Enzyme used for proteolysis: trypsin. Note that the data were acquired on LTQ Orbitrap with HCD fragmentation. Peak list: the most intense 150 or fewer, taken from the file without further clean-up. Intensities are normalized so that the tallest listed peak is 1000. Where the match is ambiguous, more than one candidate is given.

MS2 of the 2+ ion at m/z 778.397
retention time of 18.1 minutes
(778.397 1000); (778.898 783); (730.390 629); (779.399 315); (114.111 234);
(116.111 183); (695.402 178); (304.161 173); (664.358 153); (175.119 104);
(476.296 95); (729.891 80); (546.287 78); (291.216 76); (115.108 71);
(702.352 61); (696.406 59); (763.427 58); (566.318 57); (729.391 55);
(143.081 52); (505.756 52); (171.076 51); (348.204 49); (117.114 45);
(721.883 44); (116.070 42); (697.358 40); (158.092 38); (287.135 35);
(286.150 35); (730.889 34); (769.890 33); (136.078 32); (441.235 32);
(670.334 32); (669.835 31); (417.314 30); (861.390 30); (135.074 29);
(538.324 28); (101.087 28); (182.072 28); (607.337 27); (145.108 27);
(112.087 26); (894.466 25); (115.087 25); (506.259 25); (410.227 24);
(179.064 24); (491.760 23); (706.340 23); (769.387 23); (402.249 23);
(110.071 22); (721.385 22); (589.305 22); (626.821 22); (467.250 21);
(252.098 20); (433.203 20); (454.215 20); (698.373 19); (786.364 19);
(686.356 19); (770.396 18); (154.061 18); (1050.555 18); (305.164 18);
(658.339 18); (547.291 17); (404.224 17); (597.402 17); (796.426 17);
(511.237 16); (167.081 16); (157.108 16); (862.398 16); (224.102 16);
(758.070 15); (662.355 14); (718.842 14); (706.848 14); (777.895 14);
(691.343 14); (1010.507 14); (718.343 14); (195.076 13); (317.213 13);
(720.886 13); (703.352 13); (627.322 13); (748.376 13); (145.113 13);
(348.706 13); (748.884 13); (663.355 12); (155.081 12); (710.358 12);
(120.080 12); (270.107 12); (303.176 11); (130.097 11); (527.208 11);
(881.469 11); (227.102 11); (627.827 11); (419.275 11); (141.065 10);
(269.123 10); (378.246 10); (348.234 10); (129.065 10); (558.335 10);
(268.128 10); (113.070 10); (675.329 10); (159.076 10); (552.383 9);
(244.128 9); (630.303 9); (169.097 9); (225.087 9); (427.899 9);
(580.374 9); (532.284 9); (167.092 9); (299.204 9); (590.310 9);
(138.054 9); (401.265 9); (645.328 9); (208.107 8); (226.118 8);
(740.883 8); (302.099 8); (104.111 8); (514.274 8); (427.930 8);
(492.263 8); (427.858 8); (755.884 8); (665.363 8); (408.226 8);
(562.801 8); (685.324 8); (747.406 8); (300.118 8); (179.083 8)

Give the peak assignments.
778.397 p++
778.898 p++ isotope
779.399 p++ 2nd isotope
114.111 tag reporter
116.111 tag reporter
695.402 b3
304.161 y2
175.119 y1
546.287 y4
115.108 tag reporter
696.406 b3 isotope
505.756 b5++
117.114 tag reporter
158.092 y1-NH3
287.135 y2-NH3
286.150 y2-H2O
769.890 p-NH3++
136.078 immonium Y
441.235 b4++
417.314 b1
861.390 y6
112.087 immonium R-NH3
506.259 b5++ isotope
769.387 p-H2O++
626.821 b7++
433.203 y3
770.396 p-NH3++ isotope
305.164 y2 isotope
547.291 y4 isotope
157.108 y1-H2O
862.398 y6 isotope
691.343 b8++
1010.507 b5
627.322 b7++ isotope
881.469 b4
627.827 b7++ 2nd isotope
675.329 y5
552.383 a2
580.374 b2

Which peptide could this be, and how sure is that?
1. (itraq4)-K(itraq4)YDE(cam)ELEER (90%)

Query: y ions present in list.
y1, y2, y3, y4, y5 and y6.

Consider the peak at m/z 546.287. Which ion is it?
m/z 546.287 is due to y4, that is, the last 4 residues (LEER), charge 1+.